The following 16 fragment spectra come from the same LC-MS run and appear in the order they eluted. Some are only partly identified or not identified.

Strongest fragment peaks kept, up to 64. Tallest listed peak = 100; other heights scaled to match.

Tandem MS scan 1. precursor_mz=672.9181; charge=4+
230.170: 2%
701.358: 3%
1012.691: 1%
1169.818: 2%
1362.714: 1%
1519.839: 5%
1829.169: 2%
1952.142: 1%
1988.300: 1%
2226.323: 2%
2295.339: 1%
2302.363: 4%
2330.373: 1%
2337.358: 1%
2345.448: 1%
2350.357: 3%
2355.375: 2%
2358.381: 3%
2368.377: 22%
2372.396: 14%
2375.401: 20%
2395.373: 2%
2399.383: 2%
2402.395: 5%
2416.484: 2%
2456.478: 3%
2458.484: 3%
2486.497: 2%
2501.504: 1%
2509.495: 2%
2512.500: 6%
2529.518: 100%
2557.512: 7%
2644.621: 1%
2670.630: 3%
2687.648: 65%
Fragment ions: 701.358 y7+ | 1169.818 b2+ | 1519.839 y12+ | 1952.142 y13+ | 1988.300 b7+
Top candidate: [TMTpro]-K[TMTpro]K[TMTpro]PTSTK[TMTpro]PSSSAPR [60%] or none of these [40%]

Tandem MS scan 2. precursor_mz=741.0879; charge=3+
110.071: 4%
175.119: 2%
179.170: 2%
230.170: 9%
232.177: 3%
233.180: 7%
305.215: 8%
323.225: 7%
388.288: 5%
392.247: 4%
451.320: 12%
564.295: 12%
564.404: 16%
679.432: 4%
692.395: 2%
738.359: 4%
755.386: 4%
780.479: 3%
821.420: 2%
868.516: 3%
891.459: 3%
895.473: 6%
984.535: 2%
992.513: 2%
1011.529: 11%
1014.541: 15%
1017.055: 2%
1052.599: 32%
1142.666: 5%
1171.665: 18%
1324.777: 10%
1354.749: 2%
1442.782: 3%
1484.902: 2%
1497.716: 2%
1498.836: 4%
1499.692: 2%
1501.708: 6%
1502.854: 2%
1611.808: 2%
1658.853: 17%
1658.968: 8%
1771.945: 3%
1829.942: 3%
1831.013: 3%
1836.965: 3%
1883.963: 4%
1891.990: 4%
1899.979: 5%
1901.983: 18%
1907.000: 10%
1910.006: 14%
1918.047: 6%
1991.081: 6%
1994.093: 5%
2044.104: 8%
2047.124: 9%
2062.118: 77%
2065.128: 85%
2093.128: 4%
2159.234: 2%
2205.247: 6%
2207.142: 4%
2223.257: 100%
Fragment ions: 305.215 intact tag | 392.247 b1+ | 451.320 y1+ | 564.295 b3+ | 564.404 y2+ | 679.432 y3+ | 738.359 b5+ | 780.479 y4+ | 1354.749 b8+
Top candidate: [TMTpro]-SGN[Deamidated]SSK[TMTpro]PSSTDLK[TMTpro] [90%]
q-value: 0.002

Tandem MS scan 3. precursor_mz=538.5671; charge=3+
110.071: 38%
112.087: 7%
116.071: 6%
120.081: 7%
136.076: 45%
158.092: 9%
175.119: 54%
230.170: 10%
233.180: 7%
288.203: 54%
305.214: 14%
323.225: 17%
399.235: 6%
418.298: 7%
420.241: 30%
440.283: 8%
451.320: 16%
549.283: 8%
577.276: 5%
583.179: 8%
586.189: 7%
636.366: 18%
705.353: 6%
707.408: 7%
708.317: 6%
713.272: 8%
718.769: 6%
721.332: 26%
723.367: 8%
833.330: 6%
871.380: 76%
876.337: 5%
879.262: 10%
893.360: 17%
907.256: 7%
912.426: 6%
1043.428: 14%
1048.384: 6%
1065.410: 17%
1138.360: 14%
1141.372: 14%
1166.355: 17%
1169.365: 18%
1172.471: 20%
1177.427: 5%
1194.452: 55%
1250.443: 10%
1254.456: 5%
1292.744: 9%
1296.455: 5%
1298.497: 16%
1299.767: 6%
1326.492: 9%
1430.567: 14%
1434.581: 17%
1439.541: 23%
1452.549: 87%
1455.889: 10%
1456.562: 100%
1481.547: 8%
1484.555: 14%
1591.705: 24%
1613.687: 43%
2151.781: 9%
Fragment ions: 112.087 R-NH3 immonium | 136.076 Y immonium | 158.092 y1-NH3+ | 175.119 y1+ | 288.203 y2+ | 305.214 intact tag | 399.235 y3-H2O+ | 420.241 b1+ | 549.283 b2+ | 577.276 y4+ | 708.317 y5+ | 871.380 y6+ | 1048.384 y8-NH3+ | 1065.410 y8+ | 1177.427 y9-NH3+ | 1194.452 y9+ | 1298.497 a8+ | 1326.492 b8+ | 1613.687 prec+
Top candidate: [TMTpro]-DEGDYMC[Carbamidomethyl]ELR + a sodium ion in place of a proton (+21.982 Da) (site open) [90%]

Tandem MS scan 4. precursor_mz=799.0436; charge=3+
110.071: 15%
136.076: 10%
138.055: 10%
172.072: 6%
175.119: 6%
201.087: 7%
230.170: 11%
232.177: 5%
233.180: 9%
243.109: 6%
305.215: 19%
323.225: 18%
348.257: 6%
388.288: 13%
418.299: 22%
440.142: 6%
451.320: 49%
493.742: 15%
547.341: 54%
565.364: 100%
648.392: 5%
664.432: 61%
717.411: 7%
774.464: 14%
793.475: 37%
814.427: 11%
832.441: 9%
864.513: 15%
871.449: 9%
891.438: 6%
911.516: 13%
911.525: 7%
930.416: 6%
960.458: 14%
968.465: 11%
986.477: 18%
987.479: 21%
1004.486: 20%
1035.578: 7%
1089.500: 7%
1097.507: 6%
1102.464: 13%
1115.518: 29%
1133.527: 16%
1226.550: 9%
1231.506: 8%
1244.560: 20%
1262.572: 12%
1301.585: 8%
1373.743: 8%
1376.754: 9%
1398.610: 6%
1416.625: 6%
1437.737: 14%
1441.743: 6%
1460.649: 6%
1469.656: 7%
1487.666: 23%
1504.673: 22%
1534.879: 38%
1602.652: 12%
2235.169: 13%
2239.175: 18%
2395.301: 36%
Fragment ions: 172.072 internal-GN | 201.087 internal-AE | 243.109 internal-GNA | 305.215 intact tag | 418.299 b1+ | 451.320 y1+ | 547.341 b2+ | 565.364 y2+ | 648.392 b3+ | 664.432 y3+ | 717.411 b4-H3PO4+ | 793.475 y4+ | 832.441 b5-H3PO4+ | 864.513 y5+ | 930.416 b5+ | 1004.486 b7-H3PO4+ | 1035.578 y7+ | 1102.464 b7+ | 1133.527 b8-H3PO4+ | 1231.506 b8+ | 1262.572 b9-H3PO4+ | 1504.673 b12-H3PO4+ | 1602.652 b12+
Top candidate: [TMTpro]-LETS[Phospho]DGDEEGNAEVNK[TMTpro] [98%]
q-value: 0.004

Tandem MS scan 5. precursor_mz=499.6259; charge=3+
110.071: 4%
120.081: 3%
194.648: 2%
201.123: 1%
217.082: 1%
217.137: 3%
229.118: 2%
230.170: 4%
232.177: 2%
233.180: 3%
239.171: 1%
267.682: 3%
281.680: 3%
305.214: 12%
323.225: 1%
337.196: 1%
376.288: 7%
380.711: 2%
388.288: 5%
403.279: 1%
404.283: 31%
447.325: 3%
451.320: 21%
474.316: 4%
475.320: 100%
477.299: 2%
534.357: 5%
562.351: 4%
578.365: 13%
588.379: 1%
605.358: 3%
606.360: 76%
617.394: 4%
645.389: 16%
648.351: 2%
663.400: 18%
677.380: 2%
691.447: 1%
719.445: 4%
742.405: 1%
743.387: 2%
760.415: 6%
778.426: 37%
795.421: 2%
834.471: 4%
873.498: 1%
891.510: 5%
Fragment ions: 201.123 internal-ID-CO | 229.118 internal-ID | 267.682 y2++ | 305.214 intact tag | 376.288 a1+ | 380.711 y4-H2O++ | 404.283 b1+ | 447.325 a2+ | 451.320 y1+ | 475.320 b2+ | 534.357 y2+ | 578.365 a3+ | 606.360 b3+ | 645.389 y3-H2O+ | 663.400 y3+ | 691.447 a4+ | 719.445 b4+ | 760.415 y4-H2O+ | 778.426 y4+ | 834.471 b5+ | 873.498 y5-H2O+ | 891.510 y5+
Top candidate: [TMTpro]-VAMIDET[Dehydrated]K[TMTpro] [90%]
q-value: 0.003

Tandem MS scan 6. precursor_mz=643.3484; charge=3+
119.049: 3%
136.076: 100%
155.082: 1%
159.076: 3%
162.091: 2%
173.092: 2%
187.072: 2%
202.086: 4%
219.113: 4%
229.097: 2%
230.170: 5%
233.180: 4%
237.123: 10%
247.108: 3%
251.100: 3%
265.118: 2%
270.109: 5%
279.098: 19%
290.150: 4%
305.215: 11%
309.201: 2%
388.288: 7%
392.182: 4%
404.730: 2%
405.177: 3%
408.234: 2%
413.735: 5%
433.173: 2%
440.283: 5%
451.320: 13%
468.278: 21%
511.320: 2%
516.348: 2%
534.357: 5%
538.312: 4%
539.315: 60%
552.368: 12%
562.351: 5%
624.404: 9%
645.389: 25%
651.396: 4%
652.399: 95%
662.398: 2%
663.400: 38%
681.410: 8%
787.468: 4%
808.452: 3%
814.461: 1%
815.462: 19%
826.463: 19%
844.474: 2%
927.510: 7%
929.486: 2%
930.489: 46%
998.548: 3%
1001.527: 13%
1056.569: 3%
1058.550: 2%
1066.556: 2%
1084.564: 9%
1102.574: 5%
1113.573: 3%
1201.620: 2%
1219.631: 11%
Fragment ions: 136.076 Y immonium | 155.082 internal-AT-H2O | 159.076 internal-DA-CO | 173.092 internal-AT | 187.072 internal-DA | 237.123 internal-TY-CO | 247.108 internal-TY-H2O | 265.118 internal-TY | 279.098 internal-YD | 305.215 intact tag | 392.182 internal-LYD | 404.730 y4-H2O++ | 413.735 y4++ | 440.283 a1+ | 451.320 y1+ | 468.278 b1+ | 511.320 a2+ | 534.357 y2-H2O+ | 539.315 b2+ | 552.368 y2+ | 624.404 a3+ | 645.389 y3-H2O+ | 652.399 b3+ | 663.400 y3+ | 787.468 a4+ | 808.452 y4-H2O+ | 815.462 b4+ | 826.463 y4+ | 927.510 y5+ | 930.489 b5+ | 998.548 y6+ | 1001.527 b6+ | 1084.564 b7-H2O+ | 1102.574 b7+ | 1113.573 y7+
Top candidate: [TMTpro]-YALYDATYE[Dehydrated]TK[TMTpro] [55%] or [TMTpro]-YALYDATYET[Dehydrated]K[TMTpro] [30%]

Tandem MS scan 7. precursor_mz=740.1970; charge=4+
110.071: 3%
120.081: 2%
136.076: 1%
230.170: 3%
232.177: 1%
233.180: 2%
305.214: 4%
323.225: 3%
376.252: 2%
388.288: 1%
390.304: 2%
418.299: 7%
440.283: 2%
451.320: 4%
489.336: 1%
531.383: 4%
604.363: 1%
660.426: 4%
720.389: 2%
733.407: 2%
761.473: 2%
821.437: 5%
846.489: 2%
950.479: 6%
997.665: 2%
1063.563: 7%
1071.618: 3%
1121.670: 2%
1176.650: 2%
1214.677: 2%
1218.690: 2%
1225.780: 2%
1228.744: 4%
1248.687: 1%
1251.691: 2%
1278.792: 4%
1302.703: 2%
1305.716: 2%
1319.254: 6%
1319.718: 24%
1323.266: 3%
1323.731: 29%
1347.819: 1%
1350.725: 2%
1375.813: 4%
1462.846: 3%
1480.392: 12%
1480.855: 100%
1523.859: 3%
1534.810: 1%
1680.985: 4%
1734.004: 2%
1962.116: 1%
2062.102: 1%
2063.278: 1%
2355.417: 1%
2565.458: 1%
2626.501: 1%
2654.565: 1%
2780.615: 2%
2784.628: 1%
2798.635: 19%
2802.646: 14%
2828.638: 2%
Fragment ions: 305.214 intact tag | 376.252 b1+ | 451.320 y1+ | 489.336 b2+ | 604.363 b3+ | 733.407 b4+ | 846.489 b5+ | 997.665 y3+ | 1225.780 y5+ | 1278.792 b6+
Top candidate: [TMTpro]-ALDEIK[TMTpro]PLEDLN[Deamidated]NK[TMTpro]K[TMTpro] [85%] or none of these [15%]
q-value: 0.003

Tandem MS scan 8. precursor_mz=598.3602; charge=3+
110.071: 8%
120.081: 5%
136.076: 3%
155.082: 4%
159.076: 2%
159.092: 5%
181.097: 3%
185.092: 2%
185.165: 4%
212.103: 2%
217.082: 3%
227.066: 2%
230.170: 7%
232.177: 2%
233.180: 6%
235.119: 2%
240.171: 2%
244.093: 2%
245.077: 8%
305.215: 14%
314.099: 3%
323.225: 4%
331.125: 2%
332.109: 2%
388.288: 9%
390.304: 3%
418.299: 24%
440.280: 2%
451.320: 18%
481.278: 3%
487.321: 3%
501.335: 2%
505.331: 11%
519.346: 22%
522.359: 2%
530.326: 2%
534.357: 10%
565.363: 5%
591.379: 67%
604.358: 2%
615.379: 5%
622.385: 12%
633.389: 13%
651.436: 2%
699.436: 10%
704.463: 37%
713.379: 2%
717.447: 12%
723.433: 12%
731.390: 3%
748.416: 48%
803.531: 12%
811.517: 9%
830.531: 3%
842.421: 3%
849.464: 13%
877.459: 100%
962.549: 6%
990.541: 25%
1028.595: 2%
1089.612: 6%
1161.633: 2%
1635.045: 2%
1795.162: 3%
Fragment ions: 217.082 internal-DE-CO | 227.066 internal-DE-H2O | 244.093 internal-QD | 245.077 internal-DE | 305.215 intact tag | 331.125 internal-SQD | 390.304 a1+ | 418.299 b1+ | 451.320 y1+ | 487.321 b2-H2O+ | 505.331 b2+ | 534.357 y2+ | 591.379 y3+ | 615.379 b3-H2O+ | 633.389 b3+ | 704.463 y4+ | 731.390 b4-NH3+ | 748.416 b4+ | 803.531 y5+ | 849.464 a5+ | 877.459 b5+ | 962.549 a6+ | 990.541 b6+ | 1089.612 b7+
Top candidate: [TMTpro]-LSQDEIVLGT[Dehydrated]K[TMTpro] [90%]
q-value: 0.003

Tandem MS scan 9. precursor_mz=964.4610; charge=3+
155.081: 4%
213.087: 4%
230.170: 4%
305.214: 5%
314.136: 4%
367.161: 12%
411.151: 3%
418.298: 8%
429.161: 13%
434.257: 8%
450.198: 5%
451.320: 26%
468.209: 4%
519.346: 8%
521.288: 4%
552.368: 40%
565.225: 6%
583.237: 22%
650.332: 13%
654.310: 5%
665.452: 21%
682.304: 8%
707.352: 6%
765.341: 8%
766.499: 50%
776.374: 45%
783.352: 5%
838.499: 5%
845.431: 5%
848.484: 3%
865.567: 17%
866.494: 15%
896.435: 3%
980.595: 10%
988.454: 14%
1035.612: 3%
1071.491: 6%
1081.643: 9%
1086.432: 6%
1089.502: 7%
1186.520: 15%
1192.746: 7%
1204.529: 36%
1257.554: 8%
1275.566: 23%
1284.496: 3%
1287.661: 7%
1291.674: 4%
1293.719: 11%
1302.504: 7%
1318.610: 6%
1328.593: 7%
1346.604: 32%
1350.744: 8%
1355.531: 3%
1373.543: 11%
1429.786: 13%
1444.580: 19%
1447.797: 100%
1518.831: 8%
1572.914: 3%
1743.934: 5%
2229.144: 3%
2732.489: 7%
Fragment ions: 155.081 internal-PG | 213.087 internal-PD | 305.214 intact tag | 314.136 internal-PDT | 367.161 internal-PGPD | 429.161 internal-PDTD | 434.257 b1+ | 451.320 y1+ | 468.209 internal-PGPDT | 521.288 b2+ | 552.368 y2+ | 583.237 internal-PGPDTD | 650.332 b3+ | 665.452 y3+ | 707.352 b4+ | 766.499 y4+ | 776.374 b5-H3PO4+ | 865.567 y5+ | 980.595 y6+ | 988.454 b7-H3PO4+ | 1081.643 y7+ | 1086.432 b7+ | 1089.502 b8-H3PO4+ | 1204.529 b9-H3PO4+ | 1275.566 b10-H3PO4+ | 1284.496 b9-H2O+ | 1293.719 y9+ | 1302.504 b9+ | 1346.604 b11-H3PO4+ | 1350.744 y10+ | 1355.531 b10-H2O+ | 1373.543 b10+ | 1429.786 y11-H2O+ | 1444.580 b11+ | 1447.797 y11+ | 1518.831 y12+
Top candidate: [TMTpro]-ESEGS[Phospho]PDTDAAPGPDTDVTLTK[TMTpro] [99%]
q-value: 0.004

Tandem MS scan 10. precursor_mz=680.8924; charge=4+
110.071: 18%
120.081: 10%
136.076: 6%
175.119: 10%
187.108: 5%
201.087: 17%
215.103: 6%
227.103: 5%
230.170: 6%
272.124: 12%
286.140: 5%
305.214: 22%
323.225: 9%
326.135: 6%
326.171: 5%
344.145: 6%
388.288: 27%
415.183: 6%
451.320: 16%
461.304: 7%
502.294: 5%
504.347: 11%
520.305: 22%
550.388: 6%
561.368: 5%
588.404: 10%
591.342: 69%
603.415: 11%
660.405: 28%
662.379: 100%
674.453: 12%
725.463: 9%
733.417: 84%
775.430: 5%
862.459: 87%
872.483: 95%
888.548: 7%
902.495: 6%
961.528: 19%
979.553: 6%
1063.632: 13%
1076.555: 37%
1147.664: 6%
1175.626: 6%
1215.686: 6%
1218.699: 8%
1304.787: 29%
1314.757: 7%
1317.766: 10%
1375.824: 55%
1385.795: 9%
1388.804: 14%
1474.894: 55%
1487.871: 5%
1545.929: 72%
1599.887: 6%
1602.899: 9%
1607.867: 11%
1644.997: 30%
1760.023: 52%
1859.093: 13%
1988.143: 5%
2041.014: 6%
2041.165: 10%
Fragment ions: 175.119 y1+ | 187.108 internal-VD-CO | 201.087 internal-AE | 215.103 internal-VD | 272.124 internal-AAE | 286.140 internal-DVA | 305.214 intact tag | 326.135 internal-EVD-H2O | 326.171 internal-PDL | 344.145 internal-EVD | 415.183 internal-AEVD | 502.294 b2-H2O+ | 504.347 internal-AK[TMTpro] | 520.305 b2+ | 591.342 b3+ | 603.415 internal-VAK[TMTpro] | 660.405 y6+ | 662.379 b4+ | 674.453 internal-AVAK[TMTpro] | 733.417 b5+ | 775.430 y7+ | 862.459 b6+ | 872.483 y8+ | 961.528 b7+ | 1076.555 b8+ | 1175.626 b9+ | 1304.787 y9+ | 1375.824 y10+ | 1474.894 y11+ | 1545.929 y12+ | 1644.997 y13+ | 1760.023 y14+ | 1859.093 y15+ | 1988.143 y16+ | 2041.165 y17-H2O+
Top candidate: [TMTpro]-SQAAAEVDVAVAK[TMTpro]PDLTSALR [99%]
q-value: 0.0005

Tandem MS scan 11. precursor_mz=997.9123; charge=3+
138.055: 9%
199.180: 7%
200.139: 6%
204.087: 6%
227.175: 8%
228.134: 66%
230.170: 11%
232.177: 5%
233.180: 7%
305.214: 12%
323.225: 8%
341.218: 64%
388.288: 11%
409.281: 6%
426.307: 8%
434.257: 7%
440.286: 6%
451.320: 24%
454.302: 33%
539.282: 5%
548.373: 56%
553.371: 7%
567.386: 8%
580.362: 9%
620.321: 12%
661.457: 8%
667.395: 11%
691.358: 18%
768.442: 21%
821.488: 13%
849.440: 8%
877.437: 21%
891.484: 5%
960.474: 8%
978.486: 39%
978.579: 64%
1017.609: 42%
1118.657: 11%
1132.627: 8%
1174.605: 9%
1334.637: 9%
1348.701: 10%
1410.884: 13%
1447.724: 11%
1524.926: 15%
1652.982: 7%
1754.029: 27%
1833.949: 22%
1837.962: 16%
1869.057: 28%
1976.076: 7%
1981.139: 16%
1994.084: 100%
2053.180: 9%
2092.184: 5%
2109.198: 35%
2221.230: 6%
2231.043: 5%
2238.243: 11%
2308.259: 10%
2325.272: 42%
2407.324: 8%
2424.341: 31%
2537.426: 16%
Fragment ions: 200.139 a2+ | 228.134 b2+ | 305.214 intact tag | 341.218 b3+ | 426.307 a4+ | 451.320 y1+ | 454.302 b4+ | 567.386 b5+ | 580.362 y2+ | 667.395 y3+ | 768.442 y4+ | 978.579 y6+ | 1410.884 y7+ | 1524.926 y8+ | 1652.982 y9+ | 1754.029 y10+ | 1869.057 y11+ | 2053.180 y13+ | 2092.184 y14-H2O+ | 2221.230 y15-H2O+ | 2308.259 y16-H2O+ | 2407.324 y17-H2O+
Top candidate: LNIIIVSEGAIDTQNK[TMTpro]PITSEK[TMTpro] [99%]
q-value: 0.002

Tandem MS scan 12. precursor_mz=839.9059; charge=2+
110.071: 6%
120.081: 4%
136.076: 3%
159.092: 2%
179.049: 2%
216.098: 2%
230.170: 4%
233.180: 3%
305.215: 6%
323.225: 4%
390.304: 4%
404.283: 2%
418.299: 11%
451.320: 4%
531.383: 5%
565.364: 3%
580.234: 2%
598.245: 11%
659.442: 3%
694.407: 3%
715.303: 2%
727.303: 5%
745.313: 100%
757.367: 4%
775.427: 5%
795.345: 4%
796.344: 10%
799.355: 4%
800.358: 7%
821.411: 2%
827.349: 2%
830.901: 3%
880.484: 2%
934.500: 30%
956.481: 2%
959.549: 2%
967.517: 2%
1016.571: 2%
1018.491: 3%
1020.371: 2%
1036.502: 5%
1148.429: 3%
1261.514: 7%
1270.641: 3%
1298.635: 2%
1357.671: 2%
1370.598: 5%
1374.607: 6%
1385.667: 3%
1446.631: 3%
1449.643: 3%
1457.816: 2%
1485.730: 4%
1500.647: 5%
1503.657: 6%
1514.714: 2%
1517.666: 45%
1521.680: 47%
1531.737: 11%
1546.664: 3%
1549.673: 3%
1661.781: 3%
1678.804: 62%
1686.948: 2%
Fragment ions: 120.081 F immonium | 305.215 intact tag | 390.304 a1+ | 418.299 b1+ | 531.383 b2+ | 659.442 b3+ | 830.901 prec-H2O++ | 956.481 b5+ | 1020.371 y9+ | 1036.502 b6-NH3+ | 1148.429 y10+ | 1261.514 y11+ | 1270.641 a9+ | 1298.635 b9+ | 1357.671 a10+ | 1385.667 b10+ | 1678.804 prec+
Top candidate: [TMTpro]-LLQC[Carbamidomethyl]DPSSASQF and a sodium ion in place of a proton (+21.982 Da), position not fixed by the fragments [40%] or none of these [60%]

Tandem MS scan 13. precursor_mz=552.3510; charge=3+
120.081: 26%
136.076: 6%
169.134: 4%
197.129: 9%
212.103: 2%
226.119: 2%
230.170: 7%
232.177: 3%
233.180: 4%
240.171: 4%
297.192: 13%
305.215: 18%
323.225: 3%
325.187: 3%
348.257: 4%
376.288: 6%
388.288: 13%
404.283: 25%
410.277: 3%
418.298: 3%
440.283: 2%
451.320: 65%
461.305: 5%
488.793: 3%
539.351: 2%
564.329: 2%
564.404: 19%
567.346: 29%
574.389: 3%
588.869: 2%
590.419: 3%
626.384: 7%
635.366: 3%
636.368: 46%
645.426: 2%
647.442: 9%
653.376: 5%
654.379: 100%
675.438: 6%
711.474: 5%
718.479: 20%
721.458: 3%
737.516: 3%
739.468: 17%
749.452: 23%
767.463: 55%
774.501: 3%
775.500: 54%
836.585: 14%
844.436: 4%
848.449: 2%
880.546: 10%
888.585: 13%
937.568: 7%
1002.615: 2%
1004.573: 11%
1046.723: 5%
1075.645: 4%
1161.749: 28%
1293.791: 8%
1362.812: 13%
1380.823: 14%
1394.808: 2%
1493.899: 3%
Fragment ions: 136.076 Y immonium | 169.134 internal-T[Dehydrated]L-CO | 197.129 internal-T[Dehydrated]L | 212.103 internal-GAT[Dehydrated] | 305.215 intact tag | 325.187 internal-LGAT[Dehydrated] | 376.288 a1+ | 404.283 b1+ | 451.320 y1+ | 539.351 a2+ | 564.404 y2+ | 567.346 b2+ | 626.384 y9++ | 636.368 b3-H2O+ | 647.442 y3+ | 654.379 b3+ | 718.479 y4+ | 739.468 a4+ | 749.452 b4-H2O+ | 767.463 b4+ | 775.500 y5+ | 880.546 b5+ | 888.585 y6+ | 937.568 b6+
Top candidate: [TMTpro]-VYSILGAT[Dehydrated]LK[TMTpro] [90%]
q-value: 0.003

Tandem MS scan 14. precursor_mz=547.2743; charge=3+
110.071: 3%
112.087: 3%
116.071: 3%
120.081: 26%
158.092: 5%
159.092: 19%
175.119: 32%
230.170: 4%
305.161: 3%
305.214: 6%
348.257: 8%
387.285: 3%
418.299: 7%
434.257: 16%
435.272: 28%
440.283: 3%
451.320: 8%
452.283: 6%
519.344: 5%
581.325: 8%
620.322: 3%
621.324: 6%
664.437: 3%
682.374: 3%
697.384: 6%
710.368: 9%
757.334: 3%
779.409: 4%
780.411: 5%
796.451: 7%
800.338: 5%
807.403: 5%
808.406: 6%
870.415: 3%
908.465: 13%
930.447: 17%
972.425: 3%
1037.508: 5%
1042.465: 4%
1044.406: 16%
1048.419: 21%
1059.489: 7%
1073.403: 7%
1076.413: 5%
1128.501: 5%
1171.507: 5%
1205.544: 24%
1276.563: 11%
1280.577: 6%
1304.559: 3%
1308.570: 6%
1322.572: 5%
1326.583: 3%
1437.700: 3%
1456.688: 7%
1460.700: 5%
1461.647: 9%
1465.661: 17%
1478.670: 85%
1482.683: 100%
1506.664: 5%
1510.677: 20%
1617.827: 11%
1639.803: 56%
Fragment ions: 112.087 R-NH3 immonium | 120.081 F immonium | 158.092 y1-NH3+ | 175.119 y1+ | 305.161 y2-NH3+ | 305.214 intact tag | 435.272 y3+ | 452.283 b1+ | 581.325 b2+ | 908.465 y7+ | 1042.465 y8-NH3+ | 1059.489 y8+ | 1171.507 y9-NH3+ | 1205.544 b7+ | 1639.803 prec+
Top candidate: [TMTpro]-FEELNMDLFR, carrying a sodium ion in place of a proton (+21.982 Da) at an undetermined site [90%]

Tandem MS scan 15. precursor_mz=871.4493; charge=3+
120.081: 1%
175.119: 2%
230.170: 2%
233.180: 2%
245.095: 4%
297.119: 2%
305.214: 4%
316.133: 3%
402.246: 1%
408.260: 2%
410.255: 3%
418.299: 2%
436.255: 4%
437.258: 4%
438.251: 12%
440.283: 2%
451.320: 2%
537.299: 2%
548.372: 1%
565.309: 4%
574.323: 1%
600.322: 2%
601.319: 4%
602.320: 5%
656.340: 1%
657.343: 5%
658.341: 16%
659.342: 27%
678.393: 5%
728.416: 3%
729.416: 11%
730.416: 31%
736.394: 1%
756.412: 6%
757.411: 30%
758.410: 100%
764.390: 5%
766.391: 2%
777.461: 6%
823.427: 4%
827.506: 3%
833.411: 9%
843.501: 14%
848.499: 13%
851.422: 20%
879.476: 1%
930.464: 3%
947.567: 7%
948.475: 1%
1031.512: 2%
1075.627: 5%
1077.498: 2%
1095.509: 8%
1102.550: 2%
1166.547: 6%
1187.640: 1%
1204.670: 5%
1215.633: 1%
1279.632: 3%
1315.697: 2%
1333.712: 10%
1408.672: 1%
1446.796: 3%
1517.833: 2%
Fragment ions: 175.119 y1+ | 305.214 intact tag | 316.133 internal-PM[Oxidation]A | 402.246 y4+ | 565.309 y5+ | 678.393 y6+ | 736.394 a4+ | 764.390 b4+ | 777.461 y7+ | 823.427 a5+ | 833.411 b5-H2O+ | 848.499 y8+ | 851.422 b5+ | 930.464 b6-H2O+ | 947.567 y9+ | 948.475 b6+ | 1031.512 b7-CH4SO+ | 1075.627 y10+ | 1077.498 b7-H2O+ | 1095.509 b7+ | 1102.550 b8-CH4SO+ | 1166.547 b8+ | 1187.640 y11-NH3+ | 1204.670 y11+ | 1215.633 b9-CH4SO+ | 1279.632 b9+ | 1315.697 y12-H2O+ | 1333.712 y12+ | 1408.672 b10+ | 1446.796 y13+ | 1517.833 y14+
Top candidate: [TMTpro]-Q[Ammonia-loss]GQYSPM[Oxidation]AIEEQVAVIYAGVR [35%] or [TMTpro]-QGQ[Ammonia-loss]YSPM[Oxidation]AIEEQVAVIYAGVR [35%] or none of these [30%]

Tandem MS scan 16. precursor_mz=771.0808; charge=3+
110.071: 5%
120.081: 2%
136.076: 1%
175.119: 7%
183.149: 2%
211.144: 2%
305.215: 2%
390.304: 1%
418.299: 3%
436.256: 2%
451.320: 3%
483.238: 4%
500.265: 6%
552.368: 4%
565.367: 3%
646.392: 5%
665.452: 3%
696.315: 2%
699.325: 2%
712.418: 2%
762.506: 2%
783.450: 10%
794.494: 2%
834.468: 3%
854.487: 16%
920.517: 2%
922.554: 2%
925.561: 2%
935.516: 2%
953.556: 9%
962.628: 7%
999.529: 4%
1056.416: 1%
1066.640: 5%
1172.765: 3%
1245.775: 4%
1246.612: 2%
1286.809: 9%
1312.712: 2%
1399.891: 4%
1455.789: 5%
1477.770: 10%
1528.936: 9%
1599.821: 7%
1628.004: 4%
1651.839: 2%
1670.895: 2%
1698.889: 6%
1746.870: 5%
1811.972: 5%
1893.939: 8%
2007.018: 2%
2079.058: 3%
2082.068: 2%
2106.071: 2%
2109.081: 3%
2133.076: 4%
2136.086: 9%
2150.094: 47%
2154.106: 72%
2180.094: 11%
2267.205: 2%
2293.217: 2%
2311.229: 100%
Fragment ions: 120.081 F immonium | 175.119 y1+ | 305.215 intact tag | 390.304 a1+ | 418.299 b1+ | 483.238 y4-NH3+ | 500.265 y4+ | 565.367 b2+ | 712.418 y6+ | 834.468 b5+ | 935.516 b6+ | 999.529 y9+ | 1246.612 y11-NH3+ | 1312.712 b9+ | 1477.770 y13+ | 1599.821 b12+ | 1670.895 a13+ | 1698.889 b13+ | 1746.870 y16+ | 1811.972 b14+ | 1893.939 y17+ | 2311.229 prec+
Top candidate: [TMTpro]-IFPGDTILETGEVIPPMR, carrying a sodium ion in place of a proton (+21.982 Da) at an undetermined site [90%]

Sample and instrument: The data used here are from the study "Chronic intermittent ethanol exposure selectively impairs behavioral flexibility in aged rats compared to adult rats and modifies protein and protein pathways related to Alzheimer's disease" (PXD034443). Sample species: Rattus norvegicus. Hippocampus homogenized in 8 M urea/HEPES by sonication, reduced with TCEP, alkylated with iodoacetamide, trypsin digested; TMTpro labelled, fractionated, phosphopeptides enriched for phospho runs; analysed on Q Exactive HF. Sample conditions: material: hippocampus; time: aged (70 weeks old at start); tmt mix: ethanol gavage and water gavage rats; fraction: 3. The digest was prepared with trypsin. Spectrometer: Q Exactive HF.